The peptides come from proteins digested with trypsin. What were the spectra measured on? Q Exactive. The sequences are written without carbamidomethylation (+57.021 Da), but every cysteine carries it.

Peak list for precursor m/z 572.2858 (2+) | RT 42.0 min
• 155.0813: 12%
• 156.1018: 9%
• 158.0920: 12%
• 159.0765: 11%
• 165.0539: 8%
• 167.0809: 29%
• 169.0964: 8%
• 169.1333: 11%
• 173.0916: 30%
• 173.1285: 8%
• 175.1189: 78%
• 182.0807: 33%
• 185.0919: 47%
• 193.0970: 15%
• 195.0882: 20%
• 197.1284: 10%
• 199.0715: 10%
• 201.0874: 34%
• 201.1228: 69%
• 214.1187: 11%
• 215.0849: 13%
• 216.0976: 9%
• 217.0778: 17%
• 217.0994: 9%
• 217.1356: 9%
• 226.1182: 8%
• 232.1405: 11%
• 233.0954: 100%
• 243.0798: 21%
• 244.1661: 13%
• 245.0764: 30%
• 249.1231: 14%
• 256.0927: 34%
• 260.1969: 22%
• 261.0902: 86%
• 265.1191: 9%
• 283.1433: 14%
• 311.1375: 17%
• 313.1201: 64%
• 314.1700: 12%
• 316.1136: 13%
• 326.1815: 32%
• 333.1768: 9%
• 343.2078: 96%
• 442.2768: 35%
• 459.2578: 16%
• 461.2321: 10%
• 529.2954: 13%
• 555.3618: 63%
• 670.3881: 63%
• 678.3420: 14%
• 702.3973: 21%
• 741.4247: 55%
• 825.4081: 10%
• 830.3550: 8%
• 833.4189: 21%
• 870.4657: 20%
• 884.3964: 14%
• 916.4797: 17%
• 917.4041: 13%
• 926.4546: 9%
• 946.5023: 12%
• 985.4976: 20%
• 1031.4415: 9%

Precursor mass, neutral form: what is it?
The expression (m/z − 1.00728) × 2 evaluates to 1142.557 Da.

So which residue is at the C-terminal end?
R = arginine.

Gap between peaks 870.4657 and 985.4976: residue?
Measured gap 115.0319 versus residue mass 115.0269: a match to aspartate (D).

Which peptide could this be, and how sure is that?
1. GTDEADLVPAR (confidence 99%)

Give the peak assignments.
158.09 -> y1-NH3, 159.08 -> b2, 175.12 -> y1, 256.09 -> b3-H2O, 316.11 -> internal DEA, 326.18 -> y3-NH3, 343.21 -> y3, 442.28 -> y4, 555.36 -> y5, 670.39 -> y6, 741.42 -> y7, 870.47 -> y8, 985.50 -> y9

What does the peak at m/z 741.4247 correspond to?
Ion: y7. m/z: 741.4247. Corresponds to the last 7 residues (ADLVPAR), charge 1+.

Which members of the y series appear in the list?
y1, y3, y4, y5, y6, y7, y8 and y9.